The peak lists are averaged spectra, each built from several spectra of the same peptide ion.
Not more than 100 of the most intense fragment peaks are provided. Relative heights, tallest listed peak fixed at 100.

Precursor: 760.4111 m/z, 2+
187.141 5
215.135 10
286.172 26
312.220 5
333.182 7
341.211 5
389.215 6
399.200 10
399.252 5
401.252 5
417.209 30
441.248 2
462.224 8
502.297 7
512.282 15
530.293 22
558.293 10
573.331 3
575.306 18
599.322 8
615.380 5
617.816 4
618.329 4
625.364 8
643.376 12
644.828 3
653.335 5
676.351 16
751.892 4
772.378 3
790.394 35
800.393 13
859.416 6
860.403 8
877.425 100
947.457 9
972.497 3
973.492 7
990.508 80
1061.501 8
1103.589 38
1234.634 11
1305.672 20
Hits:
1. TIAMLLSNTLESAR (prob. 99%)
Modifications: none; Elemental formula: C64H114N18O22S; Theoretical neutral mass: 1518.8076 Da; Intensity explained: 86%; Backbone bonds with an ion: 10 of 13; Stretches of unproven order: T1-I2, S12-R14
Annotation:
  333.182 y3
  462.224 y4
  575.306 y5
  676.351 y6
  790.394 y7
  877.425 y8
  990.508 y9
  1103.589 y10
  1234.634 y11
  617.816 y11^2+
  1305.672 y12
  653.335 y12^2+
  215.135 b2
  286.172 b3
  417.209 b4
  530.293 b5
  643.376 b6
  772.378 y7-H2O
  859.416 y8-H2O
  860.403 y8-NH3
  972.497 y9-H2O
  644.828 y12-NH3^2+
  399.200 b4-H2O
  512.282 b5-H2O
  625.364 b6-H2O
  187.141 a2
  389.215 a4
  502.297 a5
  615.380 a6
  751.892 precursor-NH3^2+

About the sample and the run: In terms of species, the sample is from Zea mays. The fragmentation method was CID.